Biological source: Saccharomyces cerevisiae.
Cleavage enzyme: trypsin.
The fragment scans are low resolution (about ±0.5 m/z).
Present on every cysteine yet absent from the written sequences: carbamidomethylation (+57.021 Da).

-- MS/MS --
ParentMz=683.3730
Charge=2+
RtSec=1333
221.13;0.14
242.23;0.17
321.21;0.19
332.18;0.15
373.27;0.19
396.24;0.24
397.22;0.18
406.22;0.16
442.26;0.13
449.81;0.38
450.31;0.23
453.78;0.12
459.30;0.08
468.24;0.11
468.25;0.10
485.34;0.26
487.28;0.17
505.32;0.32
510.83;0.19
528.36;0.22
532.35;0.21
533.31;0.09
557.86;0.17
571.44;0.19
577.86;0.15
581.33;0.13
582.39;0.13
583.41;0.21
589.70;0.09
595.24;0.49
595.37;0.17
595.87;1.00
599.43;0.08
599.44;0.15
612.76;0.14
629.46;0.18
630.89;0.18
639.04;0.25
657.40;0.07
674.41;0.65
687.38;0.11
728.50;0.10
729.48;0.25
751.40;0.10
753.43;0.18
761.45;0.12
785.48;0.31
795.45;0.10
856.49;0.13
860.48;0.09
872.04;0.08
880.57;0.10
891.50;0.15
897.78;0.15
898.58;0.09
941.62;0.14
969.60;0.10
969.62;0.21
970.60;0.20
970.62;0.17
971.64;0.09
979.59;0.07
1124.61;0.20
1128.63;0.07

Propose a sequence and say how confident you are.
{"KLPLFEGLAYGAS": 0.99}

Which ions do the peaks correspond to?
prec-H2O^2+ 674.41; b11^2+ 595.24; b8^2+ 449.81; b7 785.48; b9 969.62; y11 1124.61; b3-H2O 321.21; a5 571.44; b2 242.23; b5 599.44; y6 or b5-H2O 581.33; b5-NH3 582.39; y5 468.24; b6 728.50; b8-H2O 880.57